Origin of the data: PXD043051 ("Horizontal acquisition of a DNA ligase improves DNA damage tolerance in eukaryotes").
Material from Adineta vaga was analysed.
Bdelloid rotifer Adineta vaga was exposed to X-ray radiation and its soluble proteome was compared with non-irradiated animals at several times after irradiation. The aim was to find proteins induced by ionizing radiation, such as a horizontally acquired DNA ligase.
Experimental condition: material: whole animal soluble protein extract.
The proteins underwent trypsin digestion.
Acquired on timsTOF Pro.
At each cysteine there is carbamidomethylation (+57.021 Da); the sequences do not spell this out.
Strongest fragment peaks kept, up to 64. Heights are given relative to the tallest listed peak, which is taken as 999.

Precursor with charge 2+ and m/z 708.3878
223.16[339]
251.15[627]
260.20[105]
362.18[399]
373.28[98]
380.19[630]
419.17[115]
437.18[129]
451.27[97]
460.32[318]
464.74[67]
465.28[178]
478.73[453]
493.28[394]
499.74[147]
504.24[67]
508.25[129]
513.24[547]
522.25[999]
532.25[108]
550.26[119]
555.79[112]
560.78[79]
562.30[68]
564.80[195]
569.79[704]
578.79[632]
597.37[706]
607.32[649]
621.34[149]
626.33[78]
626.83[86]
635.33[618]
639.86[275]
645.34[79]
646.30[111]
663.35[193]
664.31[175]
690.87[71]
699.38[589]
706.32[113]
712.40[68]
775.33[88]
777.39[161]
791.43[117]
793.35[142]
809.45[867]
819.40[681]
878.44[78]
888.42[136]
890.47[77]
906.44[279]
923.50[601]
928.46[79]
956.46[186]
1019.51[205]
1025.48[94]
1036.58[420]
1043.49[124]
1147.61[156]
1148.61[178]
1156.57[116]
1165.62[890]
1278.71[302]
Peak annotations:
223.16	a(2)
251.15	b(2)
260.20	y(2)
362.18	b(3)-H2O
373.28	y(3)
380.19	b(3)
437.18	internal PDHS
460.32	y(4)
465.28	a(4)
478.73	b(8)++
493.28	b(4)
513.24	b(9)-H2O++
522.25	b(9)++
550.26	internal PDHSI
569.79	b(10)-H2O++
578.79	b(10)++
597.37	y(5)
607.32	b(5)
626.33	b(11)-H2O++
626.83	b(11)-H2O++ isotope
635.33	b(11)++
639.86	y(11)++
663.35	internal PDHSII
699.38	precursor-H2O++
712.40	y(6)
809.45	y(7)
819.40	b(7)
923.50	y(8)
928.46	a(8)
956.46	b(8)
1025.48	b(9)-H2O
1036.58	y(9)
1043.49	b(9)
1147.61	y(10)-H2O
1148.61	y(10)-H2O isotope
1156.57	b(10)
1165.62	y(10)
1278.71	y(11)
Peptide call: HLEINPDHSIIK - high, 99%
Backbone bonds with an ion: 11 of 11
Observed mass: 1414.761 Da
Stretches of unproven order: none